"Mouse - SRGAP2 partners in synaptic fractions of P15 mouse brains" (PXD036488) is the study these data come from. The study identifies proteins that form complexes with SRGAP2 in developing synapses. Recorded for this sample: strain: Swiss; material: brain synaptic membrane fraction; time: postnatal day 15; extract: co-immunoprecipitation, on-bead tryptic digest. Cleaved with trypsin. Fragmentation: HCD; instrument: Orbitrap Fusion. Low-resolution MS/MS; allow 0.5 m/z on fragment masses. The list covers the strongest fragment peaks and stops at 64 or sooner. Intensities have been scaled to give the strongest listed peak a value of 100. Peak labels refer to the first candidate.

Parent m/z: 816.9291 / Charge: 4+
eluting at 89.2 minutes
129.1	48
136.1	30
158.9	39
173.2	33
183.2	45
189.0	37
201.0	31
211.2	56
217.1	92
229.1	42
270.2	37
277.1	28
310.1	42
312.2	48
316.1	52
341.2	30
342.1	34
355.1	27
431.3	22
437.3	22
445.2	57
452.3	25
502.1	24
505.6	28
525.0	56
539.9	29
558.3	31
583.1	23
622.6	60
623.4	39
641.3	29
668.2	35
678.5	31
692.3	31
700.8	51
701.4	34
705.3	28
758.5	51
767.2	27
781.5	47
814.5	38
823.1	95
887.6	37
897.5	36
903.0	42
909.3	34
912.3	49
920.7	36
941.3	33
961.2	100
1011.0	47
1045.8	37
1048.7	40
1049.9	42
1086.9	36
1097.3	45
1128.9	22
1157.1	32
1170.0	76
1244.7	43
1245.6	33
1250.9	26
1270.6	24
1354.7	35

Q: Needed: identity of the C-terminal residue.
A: K (lysine).

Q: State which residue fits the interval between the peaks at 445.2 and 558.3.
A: The residue mass of leucine or isoleucine (L/I) is 113.1, which matches the gap of 113.1.

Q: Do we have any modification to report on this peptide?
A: No, none to report.

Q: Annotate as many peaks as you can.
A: y1-H2O = 129.1 | a2 = 189.0 | b2 = 217.1 | b3 = 316.1 | b4 = 445.2 | b5 = 558.3 | y17+++ = 641.3 | y15++ = 823.1 | y16++ = 887.6 | y17++ = 961.2 | b19++ or y18++ = 1011.0 | y9 = 1048.7 | y21++ = 1170.0 | y11 = 1244.7 | y23++ = 1270.6 | y25++ = 1354.7

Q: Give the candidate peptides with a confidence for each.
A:
1. SEVEIPATVTAFVFEEDGVPVPALRQHAQK (confident, 99%)

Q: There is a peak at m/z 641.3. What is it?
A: That's y17+++ at m/z 641.3, in other words the last 17 residues (FEEDGVPVPALRQHAQK), charge 3+.

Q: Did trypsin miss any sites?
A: 1 left uncut: after R25.

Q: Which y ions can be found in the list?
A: y9, y11, y15, y16, y17, y21, y23 and y25.

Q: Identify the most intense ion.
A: At m/z 961.2 the ion is y17++, which denotes the last 17 residues (FEEDGVPVPALRQHAQK), charge 2+.